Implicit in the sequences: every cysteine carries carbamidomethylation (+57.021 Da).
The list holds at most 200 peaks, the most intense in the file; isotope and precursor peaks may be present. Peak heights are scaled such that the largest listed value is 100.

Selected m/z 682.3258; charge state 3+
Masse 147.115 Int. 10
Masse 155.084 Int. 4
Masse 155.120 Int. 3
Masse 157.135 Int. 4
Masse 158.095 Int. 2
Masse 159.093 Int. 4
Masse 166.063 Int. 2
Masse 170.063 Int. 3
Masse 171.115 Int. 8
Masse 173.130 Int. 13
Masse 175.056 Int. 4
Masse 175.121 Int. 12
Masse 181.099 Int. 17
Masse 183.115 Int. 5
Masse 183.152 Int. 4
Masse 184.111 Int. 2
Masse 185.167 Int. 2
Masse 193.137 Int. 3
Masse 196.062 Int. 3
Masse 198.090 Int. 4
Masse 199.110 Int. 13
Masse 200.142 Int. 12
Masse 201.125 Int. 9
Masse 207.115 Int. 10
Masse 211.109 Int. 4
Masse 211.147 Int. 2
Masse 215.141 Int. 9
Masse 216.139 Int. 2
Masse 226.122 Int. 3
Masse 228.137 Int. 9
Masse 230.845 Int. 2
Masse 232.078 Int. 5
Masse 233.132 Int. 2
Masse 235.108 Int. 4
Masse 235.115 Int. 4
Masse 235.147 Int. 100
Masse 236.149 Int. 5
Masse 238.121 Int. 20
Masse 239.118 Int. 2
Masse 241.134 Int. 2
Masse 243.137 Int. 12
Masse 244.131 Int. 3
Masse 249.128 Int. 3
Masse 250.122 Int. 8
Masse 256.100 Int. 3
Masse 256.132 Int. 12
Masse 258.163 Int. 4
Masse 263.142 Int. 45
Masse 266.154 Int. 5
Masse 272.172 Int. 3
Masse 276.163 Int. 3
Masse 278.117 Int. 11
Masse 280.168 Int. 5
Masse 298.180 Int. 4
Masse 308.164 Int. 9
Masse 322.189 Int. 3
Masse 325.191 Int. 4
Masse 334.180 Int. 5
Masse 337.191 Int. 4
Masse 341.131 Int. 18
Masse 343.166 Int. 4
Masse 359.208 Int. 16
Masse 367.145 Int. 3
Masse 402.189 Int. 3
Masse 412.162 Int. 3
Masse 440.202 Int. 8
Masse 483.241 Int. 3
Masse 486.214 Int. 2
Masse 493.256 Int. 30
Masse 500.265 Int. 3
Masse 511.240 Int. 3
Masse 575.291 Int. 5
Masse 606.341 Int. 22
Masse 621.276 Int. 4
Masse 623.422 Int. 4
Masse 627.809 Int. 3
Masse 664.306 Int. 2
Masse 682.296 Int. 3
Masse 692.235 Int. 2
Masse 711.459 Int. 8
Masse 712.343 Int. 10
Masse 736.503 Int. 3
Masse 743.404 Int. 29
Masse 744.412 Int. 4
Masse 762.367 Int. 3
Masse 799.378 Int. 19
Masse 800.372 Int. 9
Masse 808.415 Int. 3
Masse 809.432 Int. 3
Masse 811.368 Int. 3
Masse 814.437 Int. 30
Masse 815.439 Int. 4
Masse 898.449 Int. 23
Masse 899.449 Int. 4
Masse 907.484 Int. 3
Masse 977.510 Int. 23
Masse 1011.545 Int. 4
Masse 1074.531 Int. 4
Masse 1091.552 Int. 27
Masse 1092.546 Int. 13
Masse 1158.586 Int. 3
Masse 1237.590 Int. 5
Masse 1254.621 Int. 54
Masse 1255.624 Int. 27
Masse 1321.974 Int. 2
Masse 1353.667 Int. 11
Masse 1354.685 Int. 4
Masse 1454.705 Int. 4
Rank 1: (ac)-YACGPTVYNYAHIGNFR
Confidence: 0.99
Modified residues: acetylation on the N-terminus
Formula: C93H129N25O26S
Theoretical neutral mass: 2043.9261 Da
Mass error: +14.4 ppm
Assignments: y10 = 1254.621, y4 = 493.256, y7 = 814.437, y6 = 743.404, y10 isotope = 1255.624, y9 = 1091.552, y8 = 977.510, y5 = 606.341, internal GPT-H2O = 238.121, y9 isotope = 1092.546, internal GPT = 256.132, y1 = 175.121, y11 = 1353.667, y10-NH3 = 1237.590, internal PTV-H2O = 280.168, internal PTVYN = 575.291, y7 isotope = 815.439, internal PTV = 298.180, y6 isotope = 744.412, y11 isotope = 1354.685, y12 = 1454.705, y9-NH3 = 1074.531, y2 = 322.189, a2 = 249.128, y10++ = 627.809, internal NYAH = 486.214, y1-NH3 = 158.095

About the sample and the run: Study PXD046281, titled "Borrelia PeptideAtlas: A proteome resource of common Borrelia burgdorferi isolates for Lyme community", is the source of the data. The sample material stems from Borreliella burgdorferi.